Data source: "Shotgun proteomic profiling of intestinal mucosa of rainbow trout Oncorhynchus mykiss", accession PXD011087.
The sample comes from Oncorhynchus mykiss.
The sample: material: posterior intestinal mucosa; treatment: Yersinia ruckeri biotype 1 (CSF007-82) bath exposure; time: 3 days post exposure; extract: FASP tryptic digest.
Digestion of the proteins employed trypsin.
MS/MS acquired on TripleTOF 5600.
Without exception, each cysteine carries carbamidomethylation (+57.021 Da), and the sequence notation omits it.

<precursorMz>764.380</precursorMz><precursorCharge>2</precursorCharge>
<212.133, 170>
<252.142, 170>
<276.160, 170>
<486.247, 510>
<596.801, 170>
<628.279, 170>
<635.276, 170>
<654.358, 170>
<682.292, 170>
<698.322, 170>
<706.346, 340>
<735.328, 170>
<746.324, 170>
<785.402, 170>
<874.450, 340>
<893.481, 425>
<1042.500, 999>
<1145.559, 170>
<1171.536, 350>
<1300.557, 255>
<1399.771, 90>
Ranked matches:
  KVEEPAPAATEEEK (90%)
Modified residues: none; Molecular formula: C65H106N16O26; Cleavages seen: 5 of 13; From protein: S100 calcium binding protein U (GSONMT00064277001, A0A060VP17); Measured neutral mass: 1526.745 Da; Residues whose order the peaks leave open: K1-E3, P5-A6, P7-A9, T10-E12, E13-K14
Annotated peaks:
y(10)+: 1042.50
b(4)+: 486.25
b(9)+: 893.48
y(11)+: 1171.54
y(5)+: 635.28
y(2)+: 276.16
b(6)+: 654.36